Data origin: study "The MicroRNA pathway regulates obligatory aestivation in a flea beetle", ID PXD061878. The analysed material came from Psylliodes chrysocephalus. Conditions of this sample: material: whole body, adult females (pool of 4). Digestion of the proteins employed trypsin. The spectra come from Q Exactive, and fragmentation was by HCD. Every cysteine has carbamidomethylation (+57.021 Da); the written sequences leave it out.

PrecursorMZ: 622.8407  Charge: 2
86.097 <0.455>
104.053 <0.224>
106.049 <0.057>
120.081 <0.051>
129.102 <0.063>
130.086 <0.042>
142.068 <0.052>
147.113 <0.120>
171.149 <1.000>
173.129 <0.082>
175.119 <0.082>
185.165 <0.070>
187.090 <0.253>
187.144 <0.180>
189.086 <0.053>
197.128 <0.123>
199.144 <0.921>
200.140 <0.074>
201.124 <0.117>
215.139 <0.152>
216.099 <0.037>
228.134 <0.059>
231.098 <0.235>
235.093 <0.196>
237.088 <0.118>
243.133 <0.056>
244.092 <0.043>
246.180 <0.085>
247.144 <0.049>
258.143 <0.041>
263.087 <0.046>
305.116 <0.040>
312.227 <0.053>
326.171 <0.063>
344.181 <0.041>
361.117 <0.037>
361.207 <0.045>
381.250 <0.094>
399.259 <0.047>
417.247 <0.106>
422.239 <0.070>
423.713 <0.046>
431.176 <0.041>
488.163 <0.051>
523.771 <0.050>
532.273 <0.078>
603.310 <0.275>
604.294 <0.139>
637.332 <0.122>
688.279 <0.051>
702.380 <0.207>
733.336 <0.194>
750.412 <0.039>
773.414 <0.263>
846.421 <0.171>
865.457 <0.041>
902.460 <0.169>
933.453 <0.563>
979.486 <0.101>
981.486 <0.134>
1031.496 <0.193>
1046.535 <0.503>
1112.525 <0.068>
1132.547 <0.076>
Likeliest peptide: VVISIENEDVK
Probability correct: 0.99
PTMs: none
Precursor mass error: +0.7 ppm
Backbone bonds with an ion: 8 of 10
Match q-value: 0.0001
Protein: Apolipophorin (PSYICH_LOCUS3168, A0A9P0CET2)
Measured neutral mass: 1243.667 Da
Annotation: 147.113 = y1; 246.180 = y2; 361.207 = y3; 604.294 = y5; 733.336 = y6; 846.421 = y7; 423.713 = y7++; 933.453 = y8; 1046.535 = y9; 523.771 = y9++; 199.144 = b2; 312.227 = b3; 399.259 = b4; 129.102 = y1-H2O; 130.086 = y1-NH3; 344.181 = y3-NH3; 381.250 = b4-H2O; 981.486 = b9-H2O; 171.149 = a2; 173.129 = IS-CO internal; 201.124 = IS internal; 215.139 = IE-CO internal; 216.099 = EN-CO internal; 243.133 = IE internal; 244.092 = EN internal; 488.163 = ENED internal; 86.097 = imm(L/I)
Likely co-fragmented peptide: MMDNLSQFQK (2+), giving 263.087 = b2; 422.239 = y3; 637.332 = y5; 750.412 = y6; 979.486 = y8